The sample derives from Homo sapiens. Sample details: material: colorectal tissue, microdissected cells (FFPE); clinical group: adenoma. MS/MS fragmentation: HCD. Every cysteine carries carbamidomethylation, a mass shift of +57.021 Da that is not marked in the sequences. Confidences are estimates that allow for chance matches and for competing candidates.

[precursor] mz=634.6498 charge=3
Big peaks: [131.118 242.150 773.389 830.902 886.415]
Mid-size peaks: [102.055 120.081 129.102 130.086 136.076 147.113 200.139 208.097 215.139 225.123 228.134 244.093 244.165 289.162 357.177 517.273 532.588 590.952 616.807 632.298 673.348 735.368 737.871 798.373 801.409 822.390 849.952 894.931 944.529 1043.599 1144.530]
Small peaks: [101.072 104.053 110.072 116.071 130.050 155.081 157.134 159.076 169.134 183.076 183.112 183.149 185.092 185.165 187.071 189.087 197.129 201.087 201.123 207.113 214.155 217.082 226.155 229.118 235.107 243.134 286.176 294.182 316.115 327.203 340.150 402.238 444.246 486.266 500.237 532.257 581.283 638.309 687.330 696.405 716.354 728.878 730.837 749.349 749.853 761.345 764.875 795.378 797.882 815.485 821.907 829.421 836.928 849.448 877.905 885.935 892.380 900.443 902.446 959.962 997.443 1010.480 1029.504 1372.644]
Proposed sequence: LQDAEIARLMEDLDRN - almost certain
Modifications: none
Formula: C78H132N24O29S
Theoretical neutral mass: 1900.9313 Da
Error: -1.9 ppm
Intensity explained: 54%
Bond coverage: 12 of 15
Protein: Protein S100-A6 (S100A6, P06703)
Location: 48-63
Organism: Homo sapiens
Precursor neutral mass: 1900.928 Da
Assignments:
289.162,y2
517.273,y4
632.298,y5
761.345,y6
892.380,y7
581.283,y9^2+
616.807,y10^2+
673.348,y11^2+
737.871,y12^2+
773.389,y13^2+
830.902,y14^2+
894.931,y15^2+
242.150,b2
357.177,b3
764.875,y13-17^2+
822.390,y14-17^2+
886.415,y15-17^2+
225.123,b2-17
340.150,b3-17
214.155,a2
159.076,int(DA-28)
183.076,int(AE-18)
187.071,int(DA)
201.087,int(AE)
201.123,int(DL-28)
215.139,int(EI-28)
229.118,int(DL)
243.134,int(EI)
244.093,int(QD)
316.115,int(DAE)
101.072,imm(Q)
102.055,imm(E)
104.053,imm(M)